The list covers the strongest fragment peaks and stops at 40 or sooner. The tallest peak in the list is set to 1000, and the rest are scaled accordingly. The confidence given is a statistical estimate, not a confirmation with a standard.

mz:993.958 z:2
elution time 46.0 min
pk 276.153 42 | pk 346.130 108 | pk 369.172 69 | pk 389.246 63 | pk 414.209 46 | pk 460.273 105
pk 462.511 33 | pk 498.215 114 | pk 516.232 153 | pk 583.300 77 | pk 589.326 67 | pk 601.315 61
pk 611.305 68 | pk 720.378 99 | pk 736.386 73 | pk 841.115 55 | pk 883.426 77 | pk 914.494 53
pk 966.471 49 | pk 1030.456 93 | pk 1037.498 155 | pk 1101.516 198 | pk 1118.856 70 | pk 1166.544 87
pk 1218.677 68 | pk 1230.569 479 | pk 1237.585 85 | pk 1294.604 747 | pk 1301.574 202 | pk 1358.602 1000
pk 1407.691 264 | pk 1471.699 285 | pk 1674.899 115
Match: GLTDELGAEAM[Oxidation]M[Oxidation]FEALEK (99%)
Modified residues: oxidation on M11 and oxidation on M12 | Monoisotopic mass: 1985.8962 Da | Matched intensity: 75% | Observed mass: 1985.901 Da | Residues the ladder does not order: G1-E5, A8-E9, E17-K18
Identified fragments: y(2) at 276.153, b(4)-H2O at 369.172, y(3) at 389.246, y(4) at 460.273, b(5)-H2O at 498.215, b(5) at 516.232, y(5) at 589.326, b(6)-H2O at 611.305, y(6) at 736.386, y(7) at 883.426, y(8) at 1030.456, y(9)-CH4SO at 1037.498, y(9) at 1101.516, y(10)-CH4SO at 1166.544, y(11)-CH4SO at 1237.585, y(12)-CH4SO at 1294.604, y(11) at 1301.574, y(12) at 1358.602, y(13)-CH4SO at 1407.691, y(13) at 1471.699

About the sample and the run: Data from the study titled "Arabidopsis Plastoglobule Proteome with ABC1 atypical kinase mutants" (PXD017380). Sample organism: Arabidopsis thaliana. Proteolysis: trypsin. Run on Q Exactive.